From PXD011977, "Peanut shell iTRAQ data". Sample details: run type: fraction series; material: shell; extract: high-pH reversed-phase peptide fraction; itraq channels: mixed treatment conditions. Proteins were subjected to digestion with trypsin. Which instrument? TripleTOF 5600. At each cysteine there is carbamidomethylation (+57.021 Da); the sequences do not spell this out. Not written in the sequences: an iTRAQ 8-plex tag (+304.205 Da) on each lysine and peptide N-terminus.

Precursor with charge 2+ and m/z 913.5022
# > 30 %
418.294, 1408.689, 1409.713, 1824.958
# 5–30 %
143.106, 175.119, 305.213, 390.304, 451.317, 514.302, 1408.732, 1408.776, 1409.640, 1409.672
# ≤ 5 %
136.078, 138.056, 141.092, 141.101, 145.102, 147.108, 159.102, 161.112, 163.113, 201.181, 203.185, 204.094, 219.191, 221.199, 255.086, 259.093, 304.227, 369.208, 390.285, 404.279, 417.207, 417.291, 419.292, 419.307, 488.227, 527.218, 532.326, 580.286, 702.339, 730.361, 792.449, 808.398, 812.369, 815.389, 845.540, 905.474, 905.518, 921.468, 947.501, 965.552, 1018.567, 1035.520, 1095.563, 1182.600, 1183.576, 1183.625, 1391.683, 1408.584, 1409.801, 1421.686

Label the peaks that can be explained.
175.119 y1 +R, 580.286 y4 +YQN, 792.449 y6 +LV, 921.468 y7 +E, 1035.520 y8 +N, 1182.600 y9 +F, 1408.689 y11 +PE, 418.294 b1 +I, 905.518 b5, 1391.683 y11-NH3, 390.304 a1, 136.078 imm Y, 305.213 tag ion

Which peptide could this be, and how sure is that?
IPEFNELVYQNR [confident]

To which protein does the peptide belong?
glutamate synthase (NADH) (Ahy_A07g034061, A0A445CAS1), residues 1833 to 1844 (shared; other genes: 3).

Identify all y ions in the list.
y1, y4, y6, y7, y8, y9 and y11.

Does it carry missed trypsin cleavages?
No, none.

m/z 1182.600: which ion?
At m/z 1182.600 the ion is y9, which denotes the last 9 residues (FNELVYQNR), charge 1+.